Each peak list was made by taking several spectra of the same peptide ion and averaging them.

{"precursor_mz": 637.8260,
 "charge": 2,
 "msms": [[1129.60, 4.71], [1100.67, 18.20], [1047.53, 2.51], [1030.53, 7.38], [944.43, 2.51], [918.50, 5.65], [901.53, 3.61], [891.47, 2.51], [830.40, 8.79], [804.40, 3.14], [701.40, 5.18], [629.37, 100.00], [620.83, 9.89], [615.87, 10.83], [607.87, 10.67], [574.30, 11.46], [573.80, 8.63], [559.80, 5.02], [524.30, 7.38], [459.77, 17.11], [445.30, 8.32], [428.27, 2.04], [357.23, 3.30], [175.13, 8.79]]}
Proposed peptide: KVENTEENRR 99%
Modified residues: none | Formula: C50H87N19O20 | Calculated mass: 1273.6375 Da | Share of listed intensity explained: 48% | From protein: Fructose-bisphosphate aldolase B (Aldob, P00884) | Protein positions: 48-57 | Protein's organism: Rattus norvegicus
Fragment ions:
| m/z | ion |
|---|---|
| 1100.67 | b9 |
| 459.77 | y7^2 |
| 574.30 | y4 |
| 175.13 | y1 |
| 830.40 | b7 |
| 573.80 | y9^2 |
| 445.30 | y3 |
| 524.30 | y8^2 |
| 1030.53 | y8-17 |
| 918.50 | y7 |
| 701.40 | b6 |
| 1129.60 | y9-17 |
| 901.53 | y7-17 |
| 357.23 | b3 |
| 804.40 | y6 |
| 944.43 | b8 |
| 1047.53 | y8 |
| 428.27 | y3-17 |

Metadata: Biological source: Rattus norvegicus. Fragmentation: CID. Fragment masses are of low resolution, good to about 0.5 m/z.